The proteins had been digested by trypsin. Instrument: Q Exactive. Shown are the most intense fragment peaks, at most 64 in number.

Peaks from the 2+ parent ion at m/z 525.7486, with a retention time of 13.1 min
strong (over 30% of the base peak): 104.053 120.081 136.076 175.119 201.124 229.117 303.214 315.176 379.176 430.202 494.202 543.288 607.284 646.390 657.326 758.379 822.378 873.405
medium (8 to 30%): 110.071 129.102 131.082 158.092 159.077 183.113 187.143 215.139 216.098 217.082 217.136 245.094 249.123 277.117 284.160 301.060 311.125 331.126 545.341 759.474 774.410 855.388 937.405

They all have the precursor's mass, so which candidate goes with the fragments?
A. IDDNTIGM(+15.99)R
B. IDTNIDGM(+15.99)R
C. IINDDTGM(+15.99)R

IDTNIDGM(+15.99)R, choice B.

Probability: 99%
Annotation: imm M at 104.05 | y1-NH3 at 158.09 | y1 at 175.12 | a2 at 201.12 | b2 at 229.12 | y3-CH4SO at 315.18 | internal DTN at 331.13 | y3 at 379.18 | y4-CH4SO at 430.20 | y4 at 494.20 | y5-CH4SO at 543.29 | y5 at 607.28 | y7-CH4SO at 758.38 | y7 at 822.38 | y8-CH4SO at 873.41 | y8 at 937.41